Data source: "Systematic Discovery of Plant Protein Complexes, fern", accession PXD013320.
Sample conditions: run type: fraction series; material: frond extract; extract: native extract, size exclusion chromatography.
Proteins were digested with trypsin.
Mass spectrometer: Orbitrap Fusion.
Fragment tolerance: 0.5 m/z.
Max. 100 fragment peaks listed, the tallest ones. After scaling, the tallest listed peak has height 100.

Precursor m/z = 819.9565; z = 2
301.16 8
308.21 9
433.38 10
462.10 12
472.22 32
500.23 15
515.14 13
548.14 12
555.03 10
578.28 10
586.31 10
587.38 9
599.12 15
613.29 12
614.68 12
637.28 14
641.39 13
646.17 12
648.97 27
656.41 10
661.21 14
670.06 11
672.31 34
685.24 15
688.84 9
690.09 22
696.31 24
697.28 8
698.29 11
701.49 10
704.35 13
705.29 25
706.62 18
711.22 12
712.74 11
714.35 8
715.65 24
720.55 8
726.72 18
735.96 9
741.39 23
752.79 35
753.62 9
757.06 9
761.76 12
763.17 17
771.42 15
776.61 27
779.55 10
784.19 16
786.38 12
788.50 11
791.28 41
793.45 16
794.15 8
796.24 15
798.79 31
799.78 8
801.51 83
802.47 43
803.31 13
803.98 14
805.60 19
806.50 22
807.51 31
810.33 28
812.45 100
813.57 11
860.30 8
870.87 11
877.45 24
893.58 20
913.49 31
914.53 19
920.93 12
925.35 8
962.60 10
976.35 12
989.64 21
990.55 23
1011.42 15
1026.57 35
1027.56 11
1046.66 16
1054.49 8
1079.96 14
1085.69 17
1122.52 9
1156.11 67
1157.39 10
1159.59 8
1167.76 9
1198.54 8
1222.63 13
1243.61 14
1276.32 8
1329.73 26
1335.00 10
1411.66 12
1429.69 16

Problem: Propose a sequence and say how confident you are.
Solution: IPVSSELTPQDAIIR [very high]

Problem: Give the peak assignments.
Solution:
y4+: 472.22
y10++: 578.28
y5+: 587.38
b6+: 613.29
y7+: 812.45
y7+ M+1: 813.57
y8+: 913.49
y8+ M+1: 914.53
y9+: 1026.57
y9+ M+1: 1027.56
y12+: 1329.73